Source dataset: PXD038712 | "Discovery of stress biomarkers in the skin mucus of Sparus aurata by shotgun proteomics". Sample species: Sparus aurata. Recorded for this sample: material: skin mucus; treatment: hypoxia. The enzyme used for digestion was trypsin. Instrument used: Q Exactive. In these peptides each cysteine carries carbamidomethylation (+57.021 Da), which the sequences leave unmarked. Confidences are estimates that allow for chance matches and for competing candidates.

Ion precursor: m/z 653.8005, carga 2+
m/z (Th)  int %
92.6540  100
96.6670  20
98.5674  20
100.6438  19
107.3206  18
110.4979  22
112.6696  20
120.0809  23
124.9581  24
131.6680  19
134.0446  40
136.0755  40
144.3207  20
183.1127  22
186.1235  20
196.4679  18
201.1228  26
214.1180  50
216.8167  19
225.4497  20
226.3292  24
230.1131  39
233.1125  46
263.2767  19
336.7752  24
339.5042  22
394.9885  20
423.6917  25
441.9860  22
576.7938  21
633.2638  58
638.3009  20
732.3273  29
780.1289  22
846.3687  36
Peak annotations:
134.0446 → y1 +D
233.1125 → y2 +V
230.1131 → b2 +TQ
633.2638 → b6
732.3273 → b7 +V
846.3687 → b8 +N
ID: TQMSGQVNVEVD, probability 0.99
PTMs: none; Formula: C52H87N15O22S; Calculated mass: 1305.5871 Da; Precursor error: -0.5 ppm; Intensity explained: 25%; Protein: Keratin, type I cytoskeletal 13-like (LOC115575999, A0A671WEC4); Protein positions: 246-257; Species: Sparus aurata; Observed mass: 1305.586 Da; Cleavage: one end was not made by the enzyme